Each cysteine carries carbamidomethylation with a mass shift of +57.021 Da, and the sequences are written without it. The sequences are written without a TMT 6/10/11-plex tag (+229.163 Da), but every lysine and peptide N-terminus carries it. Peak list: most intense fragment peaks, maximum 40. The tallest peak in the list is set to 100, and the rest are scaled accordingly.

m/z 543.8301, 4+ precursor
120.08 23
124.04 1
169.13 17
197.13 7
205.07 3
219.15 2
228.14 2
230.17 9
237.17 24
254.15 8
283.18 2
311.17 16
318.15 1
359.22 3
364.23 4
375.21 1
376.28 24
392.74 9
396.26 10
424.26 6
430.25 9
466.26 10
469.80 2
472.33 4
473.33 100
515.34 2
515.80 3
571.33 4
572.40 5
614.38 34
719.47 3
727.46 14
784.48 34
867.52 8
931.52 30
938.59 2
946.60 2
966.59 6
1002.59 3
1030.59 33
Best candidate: EAIALGM[Oxidation]VPVGGLFVPK (prob. 99%)
Modified residues: oxidation on M7
Elemental formula: C96[13C]8H172N20[15N]2O25S
Precursor mass error: +5.5 ppm
Matched intensity: 90%
Source protein: Threonine synthase (Dhaf_3053, B8G015)
Residues: 17-33
Protein's organism: Desulfitobacterium hafniense
Peak labels:
imm. F	120.08
int. VP-CO	169.13
int. VP	197.13
int. GM[Oxidation]	205.07
int. GGL	228.14
tag ion	230.17
y2++	237.17
int. PVG	254.15
int. PVGG	311.17
int. LGM[Oxidation]	318.15
b1	359.22
int. GGLF	375.21
y1	376.28
int. PVGGL	424.26
b2	430.25
y2	473.33
a3	515.34
int. PVGGLF	571.33
y3	572.40
b4	614.38
y4	719.47
b5	727.46
b6	784.48
b7-CH4SO	867.52
b7	931.52
y7	946.60
b8-CH4SO	966.59
a8	1002.59
b8	1030.59

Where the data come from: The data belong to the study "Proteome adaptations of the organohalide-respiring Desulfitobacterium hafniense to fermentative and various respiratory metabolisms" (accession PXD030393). Sample species: Desulfitobacterium hafniense DCB-2. Experimental condition: strain: DCB-2; material: cells; extract: OFF-Gel peptide fraction; fraction: 07. The digest was prepared with trypsin. Instrument: Orbitrap Fusion Lumos; fragmentation: HCD.